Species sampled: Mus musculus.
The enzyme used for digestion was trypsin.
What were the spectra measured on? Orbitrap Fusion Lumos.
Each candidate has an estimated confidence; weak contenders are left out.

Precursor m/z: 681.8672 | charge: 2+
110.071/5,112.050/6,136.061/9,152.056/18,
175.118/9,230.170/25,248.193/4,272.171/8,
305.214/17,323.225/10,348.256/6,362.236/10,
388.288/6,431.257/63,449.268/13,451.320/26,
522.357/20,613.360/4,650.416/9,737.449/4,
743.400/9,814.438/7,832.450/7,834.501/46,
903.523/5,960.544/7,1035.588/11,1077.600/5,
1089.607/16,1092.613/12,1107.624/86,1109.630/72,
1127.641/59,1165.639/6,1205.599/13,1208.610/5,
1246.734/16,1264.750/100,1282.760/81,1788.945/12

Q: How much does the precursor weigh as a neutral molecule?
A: 1361.720 Da, which is the difference m/z − 1.00728 multiplied by 2.

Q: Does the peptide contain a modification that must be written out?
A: Yes, the following: a TMTpro tag on the N-terminus, phosphorylation on S2 and a TMTpro tag on K7.

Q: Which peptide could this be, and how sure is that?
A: [TMTpro]-GS[Phospho]PSQAK[TMTpro], almost certain, 99%

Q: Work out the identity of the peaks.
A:
ion	m/z
y1	451.320
y2	522.357
y3	650.416
y4	737.449
y5	834.501
b1	362.236
y6-H3PO4	903.523
b2-H3PO4	431.257
b5-H3PO4	743.400
b6-H3PO4	814.438
intact tag	305.214